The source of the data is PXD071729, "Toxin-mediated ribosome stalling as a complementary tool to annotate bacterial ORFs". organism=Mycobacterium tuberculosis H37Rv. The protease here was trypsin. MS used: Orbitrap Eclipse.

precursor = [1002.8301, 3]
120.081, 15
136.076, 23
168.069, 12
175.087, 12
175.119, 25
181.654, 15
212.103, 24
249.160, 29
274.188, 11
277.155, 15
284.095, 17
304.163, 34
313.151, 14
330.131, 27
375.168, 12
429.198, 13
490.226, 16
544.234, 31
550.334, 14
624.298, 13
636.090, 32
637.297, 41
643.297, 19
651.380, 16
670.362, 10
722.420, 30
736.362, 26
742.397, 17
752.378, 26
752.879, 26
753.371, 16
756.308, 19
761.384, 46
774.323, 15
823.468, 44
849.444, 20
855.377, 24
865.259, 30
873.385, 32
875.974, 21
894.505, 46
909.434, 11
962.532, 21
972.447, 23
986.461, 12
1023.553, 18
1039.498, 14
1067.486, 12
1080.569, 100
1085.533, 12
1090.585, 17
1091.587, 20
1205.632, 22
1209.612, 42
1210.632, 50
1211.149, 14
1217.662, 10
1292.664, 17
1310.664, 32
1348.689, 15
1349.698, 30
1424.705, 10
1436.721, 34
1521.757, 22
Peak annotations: y10 at 1080.569; y14++ at 761.384; y8 at 894.505; y7 at 823.468; y11 at 1209.612; y12 at 1310.664; b8 at 873.385; b5 at 544.234; y6 at 722.420; b3 at 330.131; y14-NH3++ at 752.879; y14-H2O++ at 752.378; y1 at 175.119; internal PN at 212.103; b8-H2O at 855.377; immonium Y at 136.076; b9 at 972.447; y14 at 1521.757; b6 at 643.297; y9 at 1023.553; y12-H2O at 1292.664; y5 at 651.380; internal PNT at 313.151; y4 at 550.334; b4 at 429.198; b10 at 1085.533; y2 at 274.188; y13 at 1424.705
Call: VDDVDVTEVIIATDPNTEGEATATYLVR - high, 99%
Mods: none
Formula: C129H208N32O50
Bonds covered: 20 of 27
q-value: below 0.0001
Taxon: Mycobacterium tuberculosis
Measured neutral mass: 3005.468 Da
Order not fixed by the main ion series: V1-D3, T7-E8, I11-D14, Y25-L26
Probable co-eluting peptide: YLSGFSGSNGALLVFADER (2+), giving b2 at 277.155; y2 at 304.163; y4 at 490.226; y5 at 637.297; y6 at 736.362; y7 at 849.444; y8 at 962.532; y10 at 1090.585; y13 at 1348.689